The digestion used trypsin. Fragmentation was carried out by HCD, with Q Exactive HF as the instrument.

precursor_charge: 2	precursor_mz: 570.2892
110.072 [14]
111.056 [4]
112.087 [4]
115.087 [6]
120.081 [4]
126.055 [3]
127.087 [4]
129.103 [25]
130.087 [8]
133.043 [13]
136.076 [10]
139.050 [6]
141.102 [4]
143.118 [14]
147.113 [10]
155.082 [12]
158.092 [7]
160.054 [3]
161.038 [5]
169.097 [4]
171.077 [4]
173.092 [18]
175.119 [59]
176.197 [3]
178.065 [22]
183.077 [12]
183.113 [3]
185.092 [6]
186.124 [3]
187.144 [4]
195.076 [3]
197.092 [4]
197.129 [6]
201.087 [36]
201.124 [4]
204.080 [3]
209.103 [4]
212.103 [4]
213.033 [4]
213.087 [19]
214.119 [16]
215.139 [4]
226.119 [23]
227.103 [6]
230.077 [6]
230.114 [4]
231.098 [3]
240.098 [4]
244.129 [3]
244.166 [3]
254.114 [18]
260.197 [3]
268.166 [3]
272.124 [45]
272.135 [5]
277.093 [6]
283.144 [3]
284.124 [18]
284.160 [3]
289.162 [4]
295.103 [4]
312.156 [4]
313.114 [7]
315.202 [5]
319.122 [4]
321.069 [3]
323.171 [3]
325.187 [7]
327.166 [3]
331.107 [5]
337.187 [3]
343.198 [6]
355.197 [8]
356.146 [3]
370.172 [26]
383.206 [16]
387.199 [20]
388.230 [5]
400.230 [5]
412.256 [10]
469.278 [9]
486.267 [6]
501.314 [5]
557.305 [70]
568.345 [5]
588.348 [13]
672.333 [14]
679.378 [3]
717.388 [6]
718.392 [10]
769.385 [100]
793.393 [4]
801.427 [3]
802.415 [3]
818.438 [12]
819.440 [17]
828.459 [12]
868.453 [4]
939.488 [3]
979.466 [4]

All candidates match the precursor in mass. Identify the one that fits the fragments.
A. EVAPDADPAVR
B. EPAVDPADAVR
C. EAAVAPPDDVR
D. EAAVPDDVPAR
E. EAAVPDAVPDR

Choice E, EAAVPDAVPDR.

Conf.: 0.99
Peaks accounted for:
175.119: y1
387.199: y3
486.267: y4
557.305: y5
672.333: y6
769.385: y7
868.453: y8
939.488: y9
201.087: b2
272.124: b3
158.092: y1-NH3
272.135: y2-H2O
370.172: y3-NH3
183.077: b2-H2O
254.114: b3-H2O
173.092: a2
244.129: a3
185.092: internal PD-CO
197.129: internal VP
213.087: internal PD
268.166: internal AVP
284.124: internal PDA
312.156: internal VPD
112.087: imm R-NH3
Further peaks fit a co-eluting peptide: C[Carbamidomethyl]C[Carbamidomethyl]TESLVNR [z=2] - y2 289.162, b2 321.069, y3 388.230, y4 501.314, y5 588.348, y6 717.388, y7 818.438